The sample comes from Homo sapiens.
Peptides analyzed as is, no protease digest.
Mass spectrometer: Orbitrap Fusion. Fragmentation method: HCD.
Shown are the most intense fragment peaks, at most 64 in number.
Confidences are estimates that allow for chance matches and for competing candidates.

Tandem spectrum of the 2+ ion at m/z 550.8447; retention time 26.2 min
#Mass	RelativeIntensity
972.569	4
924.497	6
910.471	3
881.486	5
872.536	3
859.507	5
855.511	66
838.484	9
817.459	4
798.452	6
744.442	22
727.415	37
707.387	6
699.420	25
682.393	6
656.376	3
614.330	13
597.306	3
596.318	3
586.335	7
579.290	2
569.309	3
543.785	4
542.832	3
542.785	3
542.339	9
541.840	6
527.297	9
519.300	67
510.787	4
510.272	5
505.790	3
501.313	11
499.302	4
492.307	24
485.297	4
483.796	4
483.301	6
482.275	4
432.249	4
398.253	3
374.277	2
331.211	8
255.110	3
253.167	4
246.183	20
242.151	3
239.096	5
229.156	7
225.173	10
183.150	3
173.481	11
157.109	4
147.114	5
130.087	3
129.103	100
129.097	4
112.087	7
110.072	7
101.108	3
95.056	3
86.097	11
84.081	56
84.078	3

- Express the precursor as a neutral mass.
  The m/z less the proton mass (1.00728), all multiplied by 2, is 1099.675 Da.

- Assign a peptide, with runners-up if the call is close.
  - RLQESLKKV, high, 99%

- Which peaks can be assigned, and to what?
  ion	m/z
imm(K-NH3)	84.081
imm(L/I)	86.097
imm(K)	101.108
imm(R-NH3)	112.087
y2-NH3	229.156
y2	246.183
b2-NH3	253.167
y3	374.277
b3	398.253
b8-H2O^2+	483.301
b8-NH3^2+	483.796
b8^2+	492.307
a4	499.302
b4-NH3	510.272
b4	527.297
parent-H2O^2+	541.840
parent-NH3^2+	542.339
a5	586.335
b5-H2O	596.318
b5-NH3	597.306
b5	614.330
a6	699.420
b6	727.415
b7-NH3	838.484
b7	855.511

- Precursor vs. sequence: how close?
  Computed m/z 550.8429, giving +3.2 ppm error.

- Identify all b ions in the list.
  b3, b4, b5, b6, b7 and b8.

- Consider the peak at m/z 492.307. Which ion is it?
  Ion: b8^2+. m/z: 492.307. Corresponds to the first 8 residues (RLQESLKK), charge 2+.

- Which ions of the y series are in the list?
  y2 and y3.